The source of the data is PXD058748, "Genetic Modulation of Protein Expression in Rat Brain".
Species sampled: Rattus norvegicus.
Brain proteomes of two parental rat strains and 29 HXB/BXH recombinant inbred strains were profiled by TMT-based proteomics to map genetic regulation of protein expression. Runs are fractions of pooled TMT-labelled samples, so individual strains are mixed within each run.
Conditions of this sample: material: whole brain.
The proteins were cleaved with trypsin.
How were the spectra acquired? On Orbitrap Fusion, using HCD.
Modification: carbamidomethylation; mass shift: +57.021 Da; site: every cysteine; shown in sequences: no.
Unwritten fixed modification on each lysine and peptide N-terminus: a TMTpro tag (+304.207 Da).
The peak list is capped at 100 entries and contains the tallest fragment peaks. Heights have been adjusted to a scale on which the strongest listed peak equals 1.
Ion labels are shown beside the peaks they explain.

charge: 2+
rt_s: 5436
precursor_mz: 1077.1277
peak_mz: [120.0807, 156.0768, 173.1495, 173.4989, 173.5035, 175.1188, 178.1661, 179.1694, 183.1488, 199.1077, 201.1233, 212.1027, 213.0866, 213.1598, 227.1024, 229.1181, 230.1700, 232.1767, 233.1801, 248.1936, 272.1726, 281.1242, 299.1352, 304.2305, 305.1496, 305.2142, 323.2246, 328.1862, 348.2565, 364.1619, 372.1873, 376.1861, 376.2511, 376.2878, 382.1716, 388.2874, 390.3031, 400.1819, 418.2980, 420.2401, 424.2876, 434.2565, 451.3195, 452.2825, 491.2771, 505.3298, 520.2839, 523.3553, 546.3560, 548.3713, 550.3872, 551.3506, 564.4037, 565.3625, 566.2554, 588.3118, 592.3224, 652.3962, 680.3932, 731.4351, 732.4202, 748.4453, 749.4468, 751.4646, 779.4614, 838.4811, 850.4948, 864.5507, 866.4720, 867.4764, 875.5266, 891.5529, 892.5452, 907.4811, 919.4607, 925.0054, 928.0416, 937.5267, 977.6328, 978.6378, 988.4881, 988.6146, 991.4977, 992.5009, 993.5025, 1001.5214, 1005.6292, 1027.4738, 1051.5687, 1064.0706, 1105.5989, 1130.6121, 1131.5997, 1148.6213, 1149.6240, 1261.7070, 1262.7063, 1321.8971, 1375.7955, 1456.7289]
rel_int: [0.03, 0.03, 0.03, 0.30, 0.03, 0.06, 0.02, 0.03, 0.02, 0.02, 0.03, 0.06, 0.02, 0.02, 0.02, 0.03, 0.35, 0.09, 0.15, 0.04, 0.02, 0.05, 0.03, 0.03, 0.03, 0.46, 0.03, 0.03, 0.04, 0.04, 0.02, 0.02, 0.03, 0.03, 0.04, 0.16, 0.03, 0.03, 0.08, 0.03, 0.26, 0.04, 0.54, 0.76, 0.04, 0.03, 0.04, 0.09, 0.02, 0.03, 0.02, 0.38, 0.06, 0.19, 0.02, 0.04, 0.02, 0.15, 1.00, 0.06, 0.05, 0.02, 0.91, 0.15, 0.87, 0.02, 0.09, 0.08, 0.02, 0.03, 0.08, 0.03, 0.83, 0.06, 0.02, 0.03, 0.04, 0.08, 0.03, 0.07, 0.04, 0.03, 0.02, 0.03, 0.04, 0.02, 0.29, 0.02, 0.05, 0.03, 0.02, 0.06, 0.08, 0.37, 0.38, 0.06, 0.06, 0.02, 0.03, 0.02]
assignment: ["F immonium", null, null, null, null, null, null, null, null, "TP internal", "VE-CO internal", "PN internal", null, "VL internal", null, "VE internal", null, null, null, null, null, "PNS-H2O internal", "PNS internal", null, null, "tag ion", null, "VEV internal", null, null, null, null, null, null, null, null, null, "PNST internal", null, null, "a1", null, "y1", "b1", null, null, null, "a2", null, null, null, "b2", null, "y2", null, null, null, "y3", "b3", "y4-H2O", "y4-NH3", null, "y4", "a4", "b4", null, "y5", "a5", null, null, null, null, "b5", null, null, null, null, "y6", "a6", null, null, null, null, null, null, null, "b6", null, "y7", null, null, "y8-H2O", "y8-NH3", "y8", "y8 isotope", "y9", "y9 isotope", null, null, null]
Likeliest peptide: FVEVLLPNSTPSNK
Match confidence: 99%
Not ruled out: none found
Elemental formula: C86[13C]14H163N19[15N]4O28
Species: Rattus norvegicus
Order not shown by the fragments: none